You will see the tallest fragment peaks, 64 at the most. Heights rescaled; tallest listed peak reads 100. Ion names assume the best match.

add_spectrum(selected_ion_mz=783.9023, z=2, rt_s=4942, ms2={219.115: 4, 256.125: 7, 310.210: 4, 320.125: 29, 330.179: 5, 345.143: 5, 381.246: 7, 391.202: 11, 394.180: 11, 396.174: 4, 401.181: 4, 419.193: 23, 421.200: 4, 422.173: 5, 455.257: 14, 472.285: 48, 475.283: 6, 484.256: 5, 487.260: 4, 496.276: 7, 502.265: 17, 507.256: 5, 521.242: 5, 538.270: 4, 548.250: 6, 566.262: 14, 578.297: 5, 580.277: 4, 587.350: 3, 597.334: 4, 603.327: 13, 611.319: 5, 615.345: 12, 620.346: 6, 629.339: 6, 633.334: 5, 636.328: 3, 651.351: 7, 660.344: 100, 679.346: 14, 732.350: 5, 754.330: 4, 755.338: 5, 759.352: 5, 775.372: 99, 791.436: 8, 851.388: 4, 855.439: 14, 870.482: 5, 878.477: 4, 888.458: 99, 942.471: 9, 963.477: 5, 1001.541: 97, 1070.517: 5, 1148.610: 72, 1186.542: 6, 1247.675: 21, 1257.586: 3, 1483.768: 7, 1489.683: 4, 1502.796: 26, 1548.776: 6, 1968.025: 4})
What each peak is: [(472.29, "y4"), (603.33, "y5"), (660.34, "y6"), (775.37, "y7"), (888.46, "y8"), (1001.54, "y9"), (1148.61, "y10"), (1247.68, "y11"), (320.13, "b3"), (419.19, "b4"), (566.26, "b5"), (679.35, "b6"), (455.26, "y4-NH3"), (401.18, "b4-H2O"), (502.27, "b5-CH4SO"), (548.25, "b5-H2O"), (615.35, "b6-CH4SO"), (391.20, "a4"), (538.27, "a5"), (651.35, "a6"), (394.18, "int. M[+15.9949]VF")]
Peptide candidates:
- TAM[+15.9949]VFLLDGMPSLR (very high, 99%)
Mods: oxidation on M3; Molecular formula: C69H115N17O20S2; Monoisotopic mass: 1565.7946 Da; Mass error: -2.9 ppm; Matched intensity: 74%; Bond coverage: 8 of 13; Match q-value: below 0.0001; Measured neutral mass: 1565.790 Da; Stretches of unproven order: T1-M3, P11-R14

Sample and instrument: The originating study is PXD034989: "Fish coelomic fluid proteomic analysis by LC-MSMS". The protease used was trypsin. Instrument for these spectra: timsTOF Pro.